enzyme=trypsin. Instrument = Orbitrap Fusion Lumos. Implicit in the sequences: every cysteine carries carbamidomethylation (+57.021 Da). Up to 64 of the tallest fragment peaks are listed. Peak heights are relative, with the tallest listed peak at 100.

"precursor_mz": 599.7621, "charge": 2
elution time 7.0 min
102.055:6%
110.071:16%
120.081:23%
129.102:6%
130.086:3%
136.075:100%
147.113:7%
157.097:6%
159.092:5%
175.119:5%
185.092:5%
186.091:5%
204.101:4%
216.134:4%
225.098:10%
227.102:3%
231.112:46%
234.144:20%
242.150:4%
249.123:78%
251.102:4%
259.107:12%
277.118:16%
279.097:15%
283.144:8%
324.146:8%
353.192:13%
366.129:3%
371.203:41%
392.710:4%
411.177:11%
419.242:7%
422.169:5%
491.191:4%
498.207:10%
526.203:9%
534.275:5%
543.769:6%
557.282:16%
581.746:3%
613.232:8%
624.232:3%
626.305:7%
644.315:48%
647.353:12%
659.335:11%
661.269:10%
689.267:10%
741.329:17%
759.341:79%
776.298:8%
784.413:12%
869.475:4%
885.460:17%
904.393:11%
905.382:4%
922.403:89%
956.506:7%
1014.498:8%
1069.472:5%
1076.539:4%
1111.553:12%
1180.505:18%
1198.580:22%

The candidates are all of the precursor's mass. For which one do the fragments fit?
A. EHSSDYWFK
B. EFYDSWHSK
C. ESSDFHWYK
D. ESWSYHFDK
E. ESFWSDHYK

B: EFYDSWHSK.

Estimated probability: 0.99
Marked peaks: y1 at 147.11 | y2 at 234.14 | y3 at 371.20 | y4 at 557.28 | y5 at 644.32 | y6 at 759.34 | y7 at 922.40 | y8 at 1069.47 | b2 at 277.12 | y1-H2O at 129.10 | y1-NH3 at 130.09 | y2-H2O at 216.13 | y3-H2O at 353.19 | y5-H2O at 626.31 | y6-H2O at 741.33 | y7-H2O at 904.39 | y7-NH3 at 905.38 | b2-H2O at 259.11 | b3-H2O at 422.17 | b5-H2O at 624.23 | a1 at 102.06 | a2 at 249.12 | internal HS at 225.10 | internal YD-CO at 251.10 | internal YD at 279.10 | internal WH at 324.15 | internal YDS at 366.13 | internal SWH at 411.18 | internal SWHS at 498.21 | internal DSWH at 526.20 | imm(H) at 110.07 | imm(F) at 120.08 | imm(Y) at 136.08 | imm(W) at 159.09